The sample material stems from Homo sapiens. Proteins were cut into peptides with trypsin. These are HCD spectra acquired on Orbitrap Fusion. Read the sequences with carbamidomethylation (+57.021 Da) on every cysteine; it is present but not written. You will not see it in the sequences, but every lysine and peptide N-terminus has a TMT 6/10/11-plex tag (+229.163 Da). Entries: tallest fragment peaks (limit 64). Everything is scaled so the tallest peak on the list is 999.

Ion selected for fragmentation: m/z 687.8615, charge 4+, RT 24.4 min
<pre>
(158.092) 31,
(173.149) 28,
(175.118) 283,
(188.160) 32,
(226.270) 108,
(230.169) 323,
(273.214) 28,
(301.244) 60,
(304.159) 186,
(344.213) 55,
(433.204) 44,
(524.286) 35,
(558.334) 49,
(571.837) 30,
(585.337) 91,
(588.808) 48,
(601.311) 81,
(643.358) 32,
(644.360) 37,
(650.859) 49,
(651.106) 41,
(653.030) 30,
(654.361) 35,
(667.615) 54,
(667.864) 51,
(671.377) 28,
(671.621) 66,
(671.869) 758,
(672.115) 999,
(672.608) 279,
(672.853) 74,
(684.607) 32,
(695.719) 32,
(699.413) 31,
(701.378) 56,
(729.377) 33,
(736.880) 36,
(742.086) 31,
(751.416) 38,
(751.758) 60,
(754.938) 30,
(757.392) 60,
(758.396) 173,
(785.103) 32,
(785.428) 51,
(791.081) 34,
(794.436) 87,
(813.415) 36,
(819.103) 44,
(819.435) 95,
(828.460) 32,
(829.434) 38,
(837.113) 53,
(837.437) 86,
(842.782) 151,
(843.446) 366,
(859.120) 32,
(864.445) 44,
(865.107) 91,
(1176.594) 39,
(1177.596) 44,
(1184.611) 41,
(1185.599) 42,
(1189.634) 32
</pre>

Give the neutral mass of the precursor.
The neutral mass is 2747.417 Da, from (m/z − 1.00728) × 4.

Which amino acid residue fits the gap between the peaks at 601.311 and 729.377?
The residue matching the gap of 128.066 is glutamine (Q), residue mass 128.059.

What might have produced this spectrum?
NQEQM[+15.9949]KPLEEKQEEER, 90%

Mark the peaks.
158.092 y1-NH3, 175.118 y1, 230.169 cleaved tag, 304.159 y2, 344.213 b1, 433.204 y3, 524.286 y6²⁺, 588.808 y7²⁺, 601.311 b3, 671.869 p-CH4SO⁴⁺, 672.115 p-CH4SO⁴⁺+i, 701.378 a4, 729.377 b4, 758.396 y10²⁺, 1176.594 y7, 1177.596 y7+i

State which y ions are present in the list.
y1, y2, y3, y6, y7 and y10.

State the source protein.
26S proteasome regulatory subunit 4 (PSMC1, P62191), residues 81 to 96.

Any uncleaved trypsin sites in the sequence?
Total missed: 1 (after K11).

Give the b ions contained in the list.
b1, b3 and b4.